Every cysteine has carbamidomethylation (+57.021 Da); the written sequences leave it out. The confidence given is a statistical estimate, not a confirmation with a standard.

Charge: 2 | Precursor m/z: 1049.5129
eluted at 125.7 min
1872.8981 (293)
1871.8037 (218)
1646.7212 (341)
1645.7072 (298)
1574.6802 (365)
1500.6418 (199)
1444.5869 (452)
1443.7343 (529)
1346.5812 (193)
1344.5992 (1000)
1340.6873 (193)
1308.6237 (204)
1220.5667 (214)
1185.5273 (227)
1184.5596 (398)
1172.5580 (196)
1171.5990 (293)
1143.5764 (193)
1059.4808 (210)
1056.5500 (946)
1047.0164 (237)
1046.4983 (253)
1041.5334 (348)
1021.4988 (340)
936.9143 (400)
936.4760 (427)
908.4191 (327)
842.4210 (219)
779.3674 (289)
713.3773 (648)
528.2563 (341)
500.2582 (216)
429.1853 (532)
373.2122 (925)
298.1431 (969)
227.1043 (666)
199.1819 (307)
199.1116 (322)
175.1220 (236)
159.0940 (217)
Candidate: ILPEAMVCYLENYEPEK (0.99)
Calculated mass: 2096.9799 Da
Share of listed intensity explained: 45%
Bonds covered: 9 of 16
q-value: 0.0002
Organism: Homo sapiens
Observed mass: 2097.011 Da
Specificity: one end was not made by the enzyme
Order taken from the database: P3-E4, M6-V7, N12-E14, P15-K17
Ions assigned:
a(2): 199.1819
int(PEA): 298.1431
y(3): 373.2122
int(PEAM): 429.1853
int(PEAMV): 528.2563
y(6): 779.3674
y(7): 908.4191
y(8): 1021.4988
b(9)-18: 1059.4808
y(9): 1184.5596
y(10): 1344.5992
y(12): 1574.6802
y(13): 1645.7072
y(13) iso1: 1646.7212
y(15): 1871.8037

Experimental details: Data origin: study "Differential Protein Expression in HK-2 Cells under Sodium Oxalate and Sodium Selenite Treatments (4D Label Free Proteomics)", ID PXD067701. Derived from Homo sapiens. Digestion of the proteins employed trypsin. These are HCD spectra acquired on Q Exactive.